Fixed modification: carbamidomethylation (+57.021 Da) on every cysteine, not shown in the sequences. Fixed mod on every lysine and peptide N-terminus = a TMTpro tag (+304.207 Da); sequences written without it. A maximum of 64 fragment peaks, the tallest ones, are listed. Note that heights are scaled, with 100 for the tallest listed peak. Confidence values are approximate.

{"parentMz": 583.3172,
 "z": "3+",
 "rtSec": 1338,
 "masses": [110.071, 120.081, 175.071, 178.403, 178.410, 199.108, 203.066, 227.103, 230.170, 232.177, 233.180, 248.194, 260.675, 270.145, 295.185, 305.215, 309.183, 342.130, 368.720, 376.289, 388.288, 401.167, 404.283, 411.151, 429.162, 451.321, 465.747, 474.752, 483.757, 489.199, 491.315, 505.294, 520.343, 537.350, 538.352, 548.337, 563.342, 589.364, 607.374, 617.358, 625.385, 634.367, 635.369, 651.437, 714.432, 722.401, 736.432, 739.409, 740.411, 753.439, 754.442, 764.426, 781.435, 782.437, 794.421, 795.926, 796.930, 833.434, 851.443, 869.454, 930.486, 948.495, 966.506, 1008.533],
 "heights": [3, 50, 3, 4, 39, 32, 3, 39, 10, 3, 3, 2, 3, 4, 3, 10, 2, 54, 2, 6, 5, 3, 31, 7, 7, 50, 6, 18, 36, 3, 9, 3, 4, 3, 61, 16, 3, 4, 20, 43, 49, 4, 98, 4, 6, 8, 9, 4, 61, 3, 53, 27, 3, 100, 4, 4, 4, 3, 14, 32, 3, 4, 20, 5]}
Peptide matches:
#1 VSGSFPEDSSK (prob. 0.99)
Formula: C64[13C]14H124N14[15N]4O26 | Monoisotopic mass: 1746.9285 Da | Precursor error: +0.7 ppm | Backbone bonds with an ion: 10 of 10 | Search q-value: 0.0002
Identified fragments: {"immonium F": 120.081, "int. SS": 175.071, "int. PE-CO": 199.108, "int. DS": 203.066, "int. PE": 227.103, "y2-H2O++": 260.675, "intact tag": 305.215, "int. PED": 342.130, "a1": 376.289, "b1": 404.283, "int. PEDS": 429.162, "y1": 451.321, "y6-H2O++": 474.752, "y6++": 483.757, "int. FPED": 489.199, "b2": 491.315, "a3": 520.343, "y2": 538.352, "b3": 548.337, "y3-H2O": 607.374, "b4-H2O": 617.358, "y3": 625.385, "b4": 635.369, "y4-H2O": 722.401, "y4": 740.411, "a5": 754.442, "b5-H2O": 764.426, "b5": 782.437, "y5-H2O": 851.443, "y5": 869.454, "y6-H2O": 948.495, "y6": 966.506, "b7": 1008.533}

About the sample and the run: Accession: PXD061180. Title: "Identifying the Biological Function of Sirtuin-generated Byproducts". Taxon: Homo sapiens. Peptides were generated by digestion with trypsin. Spectra were recorded on Orbitrap Fusion Lumos using HCD fragmentation.